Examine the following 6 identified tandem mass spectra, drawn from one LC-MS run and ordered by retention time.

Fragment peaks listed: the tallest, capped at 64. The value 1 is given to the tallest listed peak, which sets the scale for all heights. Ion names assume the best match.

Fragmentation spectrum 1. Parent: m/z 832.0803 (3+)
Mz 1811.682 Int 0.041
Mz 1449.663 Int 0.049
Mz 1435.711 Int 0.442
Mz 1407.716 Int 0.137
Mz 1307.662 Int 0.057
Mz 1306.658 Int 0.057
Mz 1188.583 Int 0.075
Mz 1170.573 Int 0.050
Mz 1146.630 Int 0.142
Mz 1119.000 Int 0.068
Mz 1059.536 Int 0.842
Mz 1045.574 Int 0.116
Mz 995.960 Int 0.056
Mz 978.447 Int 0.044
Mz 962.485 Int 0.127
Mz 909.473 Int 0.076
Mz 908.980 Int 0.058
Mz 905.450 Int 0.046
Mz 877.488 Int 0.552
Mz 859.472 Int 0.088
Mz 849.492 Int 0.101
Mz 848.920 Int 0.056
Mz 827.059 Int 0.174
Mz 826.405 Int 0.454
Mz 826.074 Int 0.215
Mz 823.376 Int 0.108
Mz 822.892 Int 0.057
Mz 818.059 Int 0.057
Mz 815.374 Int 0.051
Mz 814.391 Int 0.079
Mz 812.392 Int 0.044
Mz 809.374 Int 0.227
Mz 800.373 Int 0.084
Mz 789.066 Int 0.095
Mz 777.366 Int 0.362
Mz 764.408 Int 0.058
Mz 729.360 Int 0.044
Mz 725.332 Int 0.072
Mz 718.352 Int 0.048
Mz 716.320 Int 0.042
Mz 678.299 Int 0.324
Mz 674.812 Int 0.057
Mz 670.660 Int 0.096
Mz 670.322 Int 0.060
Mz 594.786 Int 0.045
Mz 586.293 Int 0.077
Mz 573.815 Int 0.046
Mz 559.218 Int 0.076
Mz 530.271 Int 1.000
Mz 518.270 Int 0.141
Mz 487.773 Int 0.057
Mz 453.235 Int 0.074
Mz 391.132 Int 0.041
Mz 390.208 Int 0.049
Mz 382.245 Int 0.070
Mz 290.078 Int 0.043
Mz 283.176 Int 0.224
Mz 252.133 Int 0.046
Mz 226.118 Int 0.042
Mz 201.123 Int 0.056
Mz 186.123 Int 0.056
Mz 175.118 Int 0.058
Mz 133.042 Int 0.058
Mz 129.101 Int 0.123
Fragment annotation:
m/z 175.118: y1+ +R
m/z 390.208: y4+ +SAG
m/z 518.270: y6+ +GA
m/z 678.299: y7+ +C[Carbamidomethyl]
m/z 777.366: y8+ +V
m/z 905.450: y9+ +K
m/z 453.235: y9++
m/z 962.485: y10+ +G
m/z 1059.536: y11+ +P
m/z 530.271: y11++
m/z 1188.583: y12+ +E
m/z 594.786: y12++
m/z 674.812: y13++ +C[Carbamidomethyl]
m/z 1449.663: y14+ +T
m/z 725.332: y14++
m/z 809.374: y16++ +PA
m/z 789.066: y23+++
m/z 764.408: b7+
m/z 877.488: b8+ +I
m/z 487.773: b9++ +P
m/z 1045.574: b10+ +A
m/z 1146.630: b11+ +T
m/z 573.815: b11++
m/z 1306.658: b12+ +C[Carbamidomethyl]
m/z 1435.711: b13+ +E
m/z 718.352: b13++
m/z 908.980: b17++
m/z 1170.573: y12-H2O+
m/z 716.320: y14-H2O++
m/z 800.373: y16-H2O++
m/z 859.472: b8-H2O+
m/z 201.123: a2+
m/z 849.492: a8+
m/z 826.074: prec-H2O+++
m/z 826.405: prec-NH3+++
m/z 186.123: int. GK
m/z 226.118: int. PQ
m/z 283.176: int. PGK
m/z 290.078: int. C[Carbamidomethyl]E
m/z 382.245: int. PGKV
m/z 559.218: int. PATC[Carbamidomethyl]E
m/z 133.042: imm(C(cam))
m/z 1307.662: b12+ iso1
Top hit: EVGPRPQIPATC[Carbamidomethyl]EPGKVC[Carbamidomethyl]GASAGR (99%)

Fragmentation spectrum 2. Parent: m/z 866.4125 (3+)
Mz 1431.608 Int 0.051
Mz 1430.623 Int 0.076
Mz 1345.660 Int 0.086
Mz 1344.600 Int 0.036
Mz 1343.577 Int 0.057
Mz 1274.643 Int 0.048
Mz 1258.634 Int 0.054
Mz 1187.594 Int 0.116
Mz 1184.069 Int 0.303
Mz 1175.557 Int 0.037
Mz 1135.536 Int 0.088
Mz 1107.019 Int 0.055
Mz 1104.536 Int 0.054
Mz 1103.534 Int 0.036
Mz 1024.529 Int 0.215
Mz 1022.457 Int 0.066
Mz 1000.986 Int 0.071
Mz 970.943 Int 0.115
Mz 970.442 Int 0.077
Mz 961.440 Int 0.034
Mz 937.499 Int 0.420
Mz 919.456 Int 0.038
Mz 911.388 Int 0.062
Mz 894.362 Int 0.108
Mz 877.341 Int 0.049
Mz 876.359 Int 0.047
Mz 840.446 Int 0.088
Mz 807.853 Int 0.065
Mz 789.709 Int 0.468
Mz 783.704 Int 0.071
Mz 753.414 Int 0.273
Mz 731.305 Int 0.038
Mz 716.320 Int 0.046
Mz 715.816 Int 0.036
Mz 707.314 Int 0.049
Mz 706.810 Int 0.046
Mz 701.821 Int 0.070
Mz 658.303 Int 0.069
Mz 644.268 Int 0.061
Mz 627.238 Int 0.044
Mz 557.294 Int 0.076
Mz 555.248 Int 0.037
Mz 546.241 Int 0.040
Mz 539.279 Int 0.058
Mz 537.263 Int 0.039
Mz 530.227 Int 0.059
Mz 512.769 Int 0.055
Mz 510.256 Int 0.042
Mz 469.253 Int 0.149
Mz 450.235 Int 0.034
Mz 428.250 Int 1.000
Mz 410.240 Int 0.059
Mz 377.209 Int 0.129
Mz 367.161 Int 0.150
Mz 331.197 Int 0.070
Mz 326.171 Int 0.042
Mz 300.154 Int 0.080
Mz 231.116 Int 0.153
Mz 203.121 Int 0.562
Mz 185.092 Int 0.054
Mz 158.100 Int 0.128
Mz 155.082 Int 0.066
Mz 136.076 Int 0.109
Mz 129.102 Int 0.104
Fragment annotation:
m/z 331.197: y3+ +PSK
m/z 428.250: y4+ +P
m/z 557.294: y5+ +E
m/z 753.414: y7+ +PV
m/z 377.209: y7++
m/z 840.446: y8+ +S
m/z 937.499: y9+ +P
m/z 469.253: y9++
m/z 1024.529: y10+ +S
m/z 512.769: y10++
m/z 1187.594: y11+ +Y
m/z 1258.634: y12+ +A
m/z 1345.660: y13+ +S
m/z 919.456: y17++
m/z 1000.986: y18++ +Y
m/z 1107.019: y20++ +PD
m/z 1135.536: y21++ +G
m/z 1184.069: y22++ +P
m/z 789.709: y22+++
m/z 231.116: b2+ +MV
m/z 129.102: y1-H2O+
m/z 410.240: y4-H2O+
m/z 539.279: y5-H2O+
m/z 1175.557: y22-NH3++
m/z 203.121: a2+
m/z 155.082: int. PG
m/z 185.092: int. SP
m/z 326.171: int. PVE
m/z 367.161: int. PGPD
m/z 450.235: int. YKSA
m/z 510.256: int. PSPVE
m/z 530.227: int. PGPDY
m/z 644.268: int. PGPDYN
m/z 136.076: imm(Y)
Top hit: MVPGPDYNSYKSAYSPSPVEPPSK (99%)

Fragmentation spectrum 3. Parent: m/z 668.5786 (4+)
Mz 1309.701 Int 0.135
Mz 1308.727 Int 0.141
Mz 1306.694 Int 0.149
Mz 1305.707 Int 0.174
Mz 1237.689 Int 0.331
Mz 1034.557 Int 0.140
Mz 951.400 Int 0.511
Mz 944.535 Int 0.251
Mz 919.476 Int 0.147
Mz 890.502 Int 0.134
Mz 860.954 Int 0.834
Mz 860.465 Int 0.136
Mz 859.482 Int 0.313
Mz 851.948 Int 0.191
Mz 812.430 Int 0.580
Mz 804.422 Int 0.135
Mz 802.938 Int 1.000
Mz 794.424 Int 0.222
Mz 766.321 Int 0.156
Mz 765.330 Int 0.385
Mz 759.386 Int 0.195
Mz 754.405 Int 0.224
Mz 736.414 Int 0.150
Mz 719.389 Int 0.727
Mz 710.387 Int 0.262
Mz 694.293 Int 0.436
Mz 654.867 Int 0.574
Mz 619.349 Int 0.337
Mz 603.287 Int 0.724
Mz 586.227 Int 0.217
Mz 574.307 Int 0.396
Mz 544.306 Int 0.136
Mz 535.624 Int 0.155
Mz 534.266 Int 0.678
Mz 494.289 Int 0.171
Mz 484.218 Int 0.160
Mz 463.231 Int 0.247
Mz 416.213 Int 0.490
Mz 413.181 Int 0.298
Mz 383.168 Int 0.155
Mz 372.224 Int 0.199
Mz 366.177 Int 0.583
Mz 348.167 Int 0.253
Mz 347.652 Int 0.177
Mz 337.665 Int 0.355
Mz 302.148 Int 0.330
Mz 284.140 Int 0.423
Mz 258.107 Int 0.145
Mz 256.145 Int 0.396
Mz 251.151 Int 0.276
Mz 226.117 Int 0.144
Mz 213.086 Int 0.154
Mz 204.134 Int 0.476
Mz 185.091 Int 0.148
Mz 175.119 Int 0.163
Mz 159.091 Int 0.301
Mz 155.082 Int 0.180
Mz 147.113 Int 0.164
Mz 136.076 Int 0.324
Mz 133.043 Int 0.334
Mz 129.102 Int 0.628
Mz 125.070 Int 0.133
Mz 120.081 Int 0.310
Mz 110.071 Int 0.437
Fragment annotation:
m/z 147.113: y1+ +K
m/z 204.134: y2+ +G
m/z 416.213: y4+ +PD
m/z 544.306: y5+ +K
m/z 1237.689: y11+
m/z 619.349: y11++
m/z 1308.727: y12+ +A
m/z 654.867: y12++
m/z 719.389: y13++ +E
m/z 812.430: y14++ +W
m/z 860.954: y15++ +P
m/z 574.307: y15+++
m/z 251.151: b2+ +HL
m/z 366.177: b3+ +D
m/z 463.231: b4+ +P
m/z 534.266: b5+ +A
m/z 694.293: b6+ +C[Carbamidomethyl]
m/z 347.652: b6++
m/z 765.330: b7+ +A
m/z 383.168: b7++
m/z 951.400: b9+ +AD
m/z 129.102: y1-H2O+
m/z 710.387: y13-H2O++
m/z 851.948: y15-H2O++
m/z 348.167: b3-H2O+
m/z 185.091: int. DP-CO
m/z 213.086: int. DP
m/z 256.145: int. PW-CO
m/z 258.107: int. AAD
m/z 284.140: int. PW
m/z 413.181: int. PWE
m/z 484.218: int. PWEA
m/z 586.227: int. PAC[Carbamidomethyl]AAD
m/z 110.071: imm(H)
m/z 133.043: imm(C(cam))
m/z 159.091: imm(W)
Top hit: HLDPAC[Carbamidomethyl]AADPWEAPTPRIEKPDGK (99%)

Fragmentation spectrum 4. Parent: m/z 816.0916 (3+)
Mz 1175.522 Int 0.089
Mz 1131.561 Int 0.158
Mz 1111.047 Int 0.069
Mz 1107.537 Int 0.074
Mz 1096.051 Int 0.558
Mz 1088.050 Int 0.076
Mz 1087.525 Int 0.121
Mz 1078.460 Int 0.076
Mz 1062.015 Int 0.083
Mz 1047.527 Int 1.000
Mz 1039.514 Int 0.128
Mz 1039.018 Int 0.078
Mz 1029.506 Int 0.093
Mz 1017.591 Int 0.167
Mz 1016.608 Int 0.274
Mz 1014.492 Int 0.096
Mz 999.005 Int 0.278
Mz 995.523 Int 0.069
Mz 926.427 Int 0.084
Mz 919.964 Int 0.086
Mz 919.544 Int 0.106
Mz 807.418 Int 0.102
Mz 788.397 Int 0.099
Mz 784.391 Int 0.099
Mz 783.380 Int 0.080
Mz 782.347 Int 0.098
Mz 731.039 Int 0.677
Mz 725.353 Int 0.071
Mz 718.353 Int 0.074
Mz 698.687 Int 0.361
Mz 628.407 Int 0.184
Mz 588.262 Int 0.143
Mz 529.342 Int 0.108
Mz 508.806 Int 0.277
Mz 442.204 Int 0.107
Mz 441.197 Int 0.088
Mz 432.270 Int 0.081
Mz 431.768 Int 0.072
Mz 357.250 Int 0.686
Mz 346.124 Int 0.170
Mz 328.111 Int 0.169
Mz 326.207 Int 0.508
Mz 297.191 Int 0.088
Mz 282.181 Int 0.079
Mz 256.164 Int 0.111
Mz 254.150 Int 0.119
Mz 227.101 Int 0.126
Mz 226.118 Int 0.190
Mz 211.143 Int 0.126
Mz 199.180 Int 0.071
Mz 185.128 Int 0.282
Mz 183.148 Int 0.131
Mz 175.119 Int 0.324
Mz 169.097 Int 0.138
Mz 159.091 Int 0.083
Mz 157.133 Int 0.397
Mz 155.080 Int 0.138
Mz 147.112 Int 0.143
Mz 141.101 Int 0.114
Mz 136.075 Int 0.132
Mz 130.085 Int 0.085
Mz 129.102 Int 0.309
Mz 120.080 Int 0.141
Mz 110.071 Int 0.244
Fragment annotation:
m/z 175.119: y1+ +R
m/z 529.342: y5+
m/z 628.407: y6+ +V
m/z 431.768: y8++ +PH
m/z 919.544: y9+ +G
m/z 1016.608: y10+ +P
m/z 508.806: y10++
m/z 919.964: y17++
m/z 999.005: y19++ +SA
m/z 1047.527: y20++ +P
m/z 1096.051: y21++ +P
m/z 731.039: y21+++
m/z 1131.561: y22++ +A
m/z 185.128: b2+ +AL
m/z 256.164: b3+ +A
m/z 1039.018: y20-NH3++
m/z 1087.525: y21-NH3++
m/z 157.133: a2+
m/z 141.101: int. AP-CO
m/z 155.080: int. PG
m/z 169.097: int. AP
m/z 226.118: int. APG
m/z 282.181: int. LAP
m/z 110.071: imm(H)
m/z 120.080: imm(F)
m/z 1039.514: y20-NH3++ iso1
Top hit: ALAPPSAGFRC[Carbamidomethyl]C[Carbamidomethyl]AAPGPHVALAVR (90%)

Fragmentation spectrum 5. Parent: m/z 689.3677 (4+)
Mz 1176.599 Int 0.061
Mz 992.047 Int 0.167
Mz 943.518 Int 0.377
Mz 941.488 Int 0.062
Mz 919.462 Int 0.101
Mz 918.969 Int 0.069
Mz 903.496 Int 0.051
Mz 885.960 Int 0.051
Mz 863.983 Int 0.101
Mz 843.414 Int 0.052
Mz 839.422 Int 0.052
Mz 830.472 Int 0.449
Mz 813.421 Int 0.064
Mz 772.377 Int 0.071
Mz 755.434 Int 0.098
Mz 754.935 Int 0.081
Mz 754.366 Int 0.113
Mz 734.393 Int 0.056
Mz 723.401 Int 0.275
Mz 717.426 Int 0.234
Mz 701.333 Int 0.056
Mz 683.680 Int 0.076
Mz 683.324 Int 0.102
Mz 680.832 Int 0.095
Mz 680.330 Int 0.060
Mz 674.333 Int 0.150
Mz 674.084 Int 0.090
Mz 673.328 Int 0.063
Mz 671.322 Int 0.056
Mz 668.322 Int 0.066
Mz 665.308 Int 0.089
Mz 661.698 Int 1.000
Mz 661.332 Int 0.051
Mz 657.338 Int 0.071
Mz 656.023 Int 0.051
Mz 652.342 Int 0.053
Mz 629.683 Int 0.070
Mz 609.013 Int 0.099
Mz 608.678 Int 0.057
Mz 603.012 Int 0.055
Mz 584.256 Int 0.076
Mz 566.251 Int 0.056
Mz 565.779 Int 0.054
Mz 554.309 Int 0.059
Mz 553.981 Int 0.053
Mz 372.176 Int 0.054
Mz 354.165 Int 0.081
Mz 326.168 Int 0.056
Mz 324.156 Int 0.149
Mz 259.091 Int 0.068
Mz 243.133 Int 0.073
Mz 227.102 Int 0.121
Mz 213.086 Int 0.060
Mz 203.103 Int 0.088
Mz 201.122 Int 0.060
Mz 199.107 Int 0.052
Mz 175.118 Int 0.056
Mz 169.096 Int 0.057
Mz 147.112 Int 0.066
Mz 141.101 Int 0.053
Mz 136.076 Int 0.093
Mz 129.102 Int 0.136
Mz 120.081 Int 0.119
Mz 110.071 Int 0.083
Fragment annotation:
m/z 147.112: y1+ +K
m/z 717.426: y12++
m/z 830.472: y14++ +PE
m/z 553.981: y14+++
m/z 943.518: y16++ +PE
m/z 992.047: y17++ +P
m/z 661.698: y17+++
m/z 259.091: b2+ +EE
m/z 372.176: b3+ +L
m/z 701.333: b6+ +ETV
m/z 772.377: b7+ +A
m/z 129.102: y1-H2O+
m/z 354.165: b3-H2O+
m/z 584.256: b5-H2O+
m/z 683.324: b6-H2O+
m/z 754.366: b7-H2O+
m/z 141.101: int. AP-CO
m/z 169.096: int. AP
m/z 199.107: int. PE-CO
m/z 201.122: int. TV
m/z 227.102: int. PE
m/z 243.133: int. EL
m/z 324.156: int. PPE
m/z 661.332: int. PEPSHI
m/z 110.071: imm(H)
m/z 136.076: imm(Y)
Top hit: EELETVAPPEPEPSHIHVLRAYIK (90%)

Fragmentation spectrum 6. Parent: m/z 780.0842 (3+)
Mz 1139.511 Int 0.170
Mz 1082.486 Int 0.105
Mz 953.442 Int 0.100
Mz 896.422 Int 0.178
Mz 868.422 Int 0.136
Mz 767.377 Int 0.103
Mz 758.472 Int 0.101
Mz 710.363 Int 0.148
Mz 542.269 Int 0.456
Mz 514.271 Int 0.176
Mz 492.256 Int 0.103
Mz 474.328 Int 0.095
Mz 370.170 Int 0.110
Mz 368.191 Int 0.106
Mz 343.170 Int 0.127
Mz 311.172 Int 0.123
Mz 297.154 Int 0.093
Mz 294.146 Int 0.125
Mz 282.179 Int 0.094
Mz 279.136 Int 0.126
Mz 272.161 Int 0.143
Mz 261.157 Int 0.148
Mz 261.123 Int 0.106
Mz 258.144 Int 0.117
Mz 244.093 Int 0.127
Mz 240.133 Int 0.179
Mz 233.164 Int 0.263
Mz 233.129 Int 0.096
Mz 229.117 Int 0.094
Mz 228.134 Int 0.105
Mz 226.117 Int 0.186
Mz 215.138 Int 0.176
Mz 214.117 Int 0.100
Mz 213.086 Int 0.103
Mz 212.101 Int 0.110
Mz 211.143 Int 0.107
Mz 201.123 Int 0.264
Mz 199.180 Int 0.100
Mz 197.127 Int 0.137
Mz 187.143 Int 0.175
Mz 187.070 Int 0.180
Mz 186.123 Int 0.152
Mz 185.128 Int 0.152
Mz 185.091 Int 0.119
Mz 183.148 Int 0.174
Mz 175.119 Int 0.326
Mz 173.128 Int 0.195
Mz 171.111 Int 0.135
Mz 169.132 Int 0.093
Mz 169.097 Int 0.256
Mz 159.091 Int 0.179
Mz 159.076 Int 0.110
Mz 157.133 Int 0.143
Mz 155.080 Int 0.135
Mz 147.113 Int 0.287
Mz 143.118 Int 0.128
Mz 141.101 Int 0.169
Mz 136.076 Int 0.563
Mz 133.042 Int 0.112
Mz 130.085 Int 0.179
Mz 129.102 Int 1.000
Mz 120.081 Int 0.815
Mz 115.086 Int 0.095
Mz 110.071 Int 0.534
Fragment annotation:
m/z 147.113: y1+ +K
m/z 187.143: y3++ +LL
m/z 474.328: y4+ +T
m/z 758.472: y7+ +GNI
m/z 343.170: b3+ +RAD
m/z 542.269: b6+ +GAA
m/z 710.363: b8+ +PA
m/z 767.377: b9+ +G
m/z 896.422: b10+ +E
m/z 953.442: b11+ +G
m/z 1082.486: b12+ +E
m/z 1139.511: b13+ +G
m/z 129.102: y1-H2O+
m/z 130.085: y1-NH3+
m/z 514.271: a6+
m/z 868.422: a10+
Top hit: RADGAAPAGEGEGVTLQGNITLLK (99%)

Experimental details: Sample details: run type: standard. Tandem mass spectra were obtained by HCD. Origin: chemical peptide synthesis.